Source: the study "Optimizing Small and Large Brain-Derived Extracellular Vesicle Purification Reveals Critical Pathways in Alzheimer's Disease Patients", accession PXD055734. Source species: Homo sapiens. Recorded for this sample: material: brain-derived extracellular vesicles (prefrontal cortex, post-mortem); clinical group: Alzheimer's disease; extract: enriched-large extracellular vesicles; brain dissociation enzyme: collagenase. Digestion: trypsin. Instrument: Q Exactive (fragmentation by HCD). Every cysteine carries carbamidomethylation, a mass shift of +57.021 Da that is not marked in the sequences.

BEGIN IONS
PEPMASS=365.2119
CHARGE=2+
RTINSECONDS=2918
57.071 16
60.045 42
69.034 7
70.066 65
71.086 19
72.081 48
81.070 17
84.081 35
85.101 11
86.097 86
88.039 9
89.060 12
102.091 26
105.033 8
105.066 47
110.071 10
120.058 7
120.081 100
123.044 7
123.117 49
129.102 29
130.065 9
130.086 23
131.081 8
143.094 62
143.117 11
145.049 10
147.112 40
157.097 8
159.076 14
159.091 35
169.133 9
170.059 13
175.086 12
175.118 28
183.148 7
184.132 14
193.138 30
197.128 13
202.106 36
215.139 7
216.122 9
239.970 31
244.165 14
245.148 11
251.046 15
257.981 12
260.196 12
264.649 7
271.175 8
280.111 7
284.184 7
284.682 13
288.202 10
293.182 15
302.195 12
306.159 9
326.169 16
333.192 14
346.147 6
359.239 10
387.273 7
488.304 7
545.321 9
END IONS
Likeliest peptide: SPGVEIK
Match confidence: 95%
Modifications: none; Chemical formula: C32H56N8O11; Theoretical neutral mass: 728.4069 Da; Mass error: +3.3 ppm; Bonds covered: 4 of 6; Protein's organism: Homo sapiens
Ion assignments: 60.05 is a1 | 70.07 is Imm-P | 72.08 is Imm-V | 84.08 is Imm-K-NH3 | 86.10 is Imm-L/I | 129.10 is y1-H2O | 130.09 is y1-NH3 | 147.11 is y1 | 157.10 is a2 | 260.20 is y2 | 488.30 is y4 | 545.32 is y5